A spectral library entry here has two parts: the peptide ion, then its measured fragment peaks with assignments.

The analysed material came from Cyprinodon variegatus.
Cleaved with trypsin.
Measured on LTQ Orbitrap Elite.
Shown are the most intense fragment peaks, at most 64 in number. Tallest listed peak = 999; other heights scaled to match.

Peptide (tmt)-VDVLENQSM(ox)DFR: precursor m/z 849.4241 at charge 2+
322.188, 999 (y2)
255.249, 767
230.171, 756 (intact tag)
444.266, 503 (b2)
251.248, 477
253.241, 451
543.333, 423 (b3)
1633.839, 414
255.261, 363
656.419, 313 (b4)
257.255, 311
429.089, 277
899.502, 247 (b6)
1190.570, 243
1305.609, 234 (y11-CH4SO)
175.119, 233 (y1)
1478.723, 231
785.461, 219 (b5)
329.239, 183 (b1)
257.267, 169
261.268, 169
301.244, 163 (a1)
120.081, 143 (F immonium)
515.340, 133 (a3)
217.134, 119
1476.705, 117
1479.706, 101
1288.580, 95
305.162, 94 (y2-NH3)
494.237, 93
971.679, 85
1086.599, 80
1189.897, 79
391.209, 77
243.110, 76
1548.735, 74
245.129, 74
447.316, 71
1488.224, 71
871.508, 68 (a6)
315.177, 67
1462.161, 66
1061.250, 65
1231.631, 64
1261.646, 64
1055.666, 63
1051.714, 62
631.857, 60
1293.730, 60
320.172, 59
101.071, 59 (Q immonium)
964.830, 59
267.880, 58
1085.625, 57
722.569, 55
376.276, 55
865.825, 55
786.773, 54
906.397, 53
870.433, 52
392.387, 51
787.052, 51
831.293, 50
449.419, 50
ID confidence: high

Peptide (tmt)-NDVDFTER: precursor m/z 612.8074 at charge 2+
255.248, 999
673.336, 656 (b4)
253.242, 592
251.248, 573
257.255, 513
255.261, 483
175.119, 455 (y1)
552.278, 430 (y4)
230.170, 379 (intact tag)
459.240, 369 (b2)
261.269, 330
257.268, 330
1224.601, 266 (precursor)
1069.484, 261
120.081, 214 (F immonium)
766.372, 204 (y6)
1067.469, 135
1223.678, 135
429.089, 112
376.275, 96
158.092, 92 (y1-NH3)
820.408, 89 (b5)
445.776, 81
344.213, 70 (b1)
231.098, 69
558.308, 69 (b3)
112.087, 69 (R-NH3 immonium)
287.135, 68 (y2-NH3)
304.125, 66
304.162, 64 (y2)
388.182, 63 (y3-NH3)
601.348, 62
508.252, 61
116.071, 58
186.153, 55
405.209, 54 (y3)
269.125, 54
792.405, 50 (a5)
667.302, 48 (y5)
193.097, 43
488.255, 42
203.103, 42
102.055, 41 (E immonium)
387.256, 41
316.217, 35 (a1)
497.240, 35
136.076, 35
188.160, 35
230.078, 34
330.129, 34 (int DVD)
186.113, 33
235.107, 32
346.139, 31 (int DFT-H2O)
995.440, 31
115.087, 30
231.113, 29
530.312, 29 (a3)
110.071, 28
604.294, 27 (precursor-NH3++)
1066.475, 27
364.151, 27 (int DFT)
831.090, 26
881.404, 26 (y7)
535.250, 25 (y4-NH3)
ID confidence: high

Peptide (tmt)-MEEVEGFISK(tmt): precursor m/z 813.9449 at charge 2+
255.248, 999
253.242, 671
251.248, 630
230.170, 558 (intact tag)
255.261, 440
619.295, 312 (b3)
261.269, 210
257.255, 208
904.427, 207 (b6)
257.268, 205
463.308, 164 (y2)
490.253, 145 (b2)
718.364, 128 (b4)
591.301, 121 (a3)
1051.492, 112 (b7)
1023.498, 108 (a7)
361.211, 105 (b1)
429.089, 97
376.276, 79 (y1)
462.258, 76 (a2)
333.216, 73 (a1)
780.481, 68 (y5)
186.153, 60
847.401, 58 (b5)
692.387, 49
1164.575, 44 (b8)
308.192, 39
173.149, 37
1581.238, 37
1009.582, 31
1314.491, 31
1495.831, 31
632.167, 31
576.390, 31 (y3)
1105.547, 31
259.093, 30
1469.751, 30
628.127, 29
1142.924, 29
1290.930, 29
1383.594, 28
188.160, 28
1473.762, 28
1281.457, 28
723.458, 27 (y4)
981.855, 26
977.537, 26
786.272, 23
575.304, 23
819.413, 23 (a5)
461.450, 22
132.141, 22
340.150, 22
759.766, 22
336.179, 22
175.156, 21
616.891, 21
752.728, 21
342.538, 20
166.585, 19
450.451, 19
285.576, 19
460.174, 19
447.099, 19
ID confidence: high

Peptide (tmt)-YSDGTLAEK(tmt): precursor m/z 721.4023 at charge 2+
255.249, 999
230.170, 812 (intact tag)
251.247, 602
253.242, 595
255.261, 581
257.255, 527
257.268, 344
1441.793, 337 (precursor)
261.268, 329
753.362, 204 (b5)
595.292, 196 (b3)
376.276, 195 (y1)
1286.674, 185
847.506, 126 (y6)
393.234, 117 (b1)
365.239, 116 (a1)
1284.670, 111
429.088, 107
866.446, 102 (b6)
576.355, 94 (y3)
652.314, 78 (b4)
725.367, 76 (a5)
689.441, 72 (y4)
838.448, 66 (a6)
186.153, 65
173.150, 61
188.160, 58
505.317, 55 (y2)
937.485, 55 (b7)
1066.519, 51 (b8)
746.368, 43
480.265, 40 (b2)
1049.558, 38 (y8)
523.306, 35
229.167, 29
248.181, 28
1427.868, 28
349.304, 27
110.071, 26
1212.624, 26
794.427, 24
1048.514, 24 (b8-H2O)
176.160, 24
735.348, 22 (b5-H2O)
894.443, 22
1038.522, 22
445.768, 22
1327.068, 20
1268.658, 19
254.150, 18
447.098, 18
1085.534, 18
1249.106, 18
1144.600, 18
763.622, 17
207.160, 17
156.123, 17
712.389, 17 (precursor-H2O++)
942.639, 17
1004.833, 17
909.488, 17 (a7)
136.076, 16 (Y immonium)
439.231, 15
100.097, 15
ID confidence: high

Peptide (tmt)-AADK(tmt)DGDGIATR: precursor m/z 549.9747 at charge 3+
255.249, 999
251.248, 936
253.242, 671
230.171, 652 (intact tag)
257.255, 624
257.268, 614
255.261, 584
444.597, 500
261.269, 492
517.309, 418 (y5)
317.203, 393
1188.626, 389 (b8)
1131.606, 325 (b7)
175.119, 272 (y1)
689.359, 232 (y7)
1490.780, 219
430.286, 202
1492.786, 193
1273.714, 171
402.291, 156
487.344, 117
448.297, 114
959.559, 102 (b5)
487.273, 99 (b3)
944.485, 86
1333.653, 85
273.213, 85 (a1)
429.089, 84
289.207, 84
158.093, 81 (y1-NH3)
173.150, 80
1337.677, 74
651.361, 70 (b9++)
444.263, 68
301.208, 67 (b1)
351.311, 63
330.177, 61 (y3-NH3)
1321.632, 61
531.335, 57
259.141, 57 (y2-NH3)
186.153, 56
737.887, 54
1161.638, 52 (y9)
116.071, 52
188.160, 51
941.460, 51
1315.621, 47
1340.653, 47
974.478, 45
745.392, 45
1338.663, 44
977.485, 44
347.205, 39 (y3)
560.307, 37
112.087, 35 (R-NH3 immonium)
594.316, 33
1331.650, 32
709.875, 30
803.438, 30
276.168, 28 (y2)
376.277, 28
505.263, 28
544.329, 27 (int ADK(tmt))
173.093, 26
ID confidence: high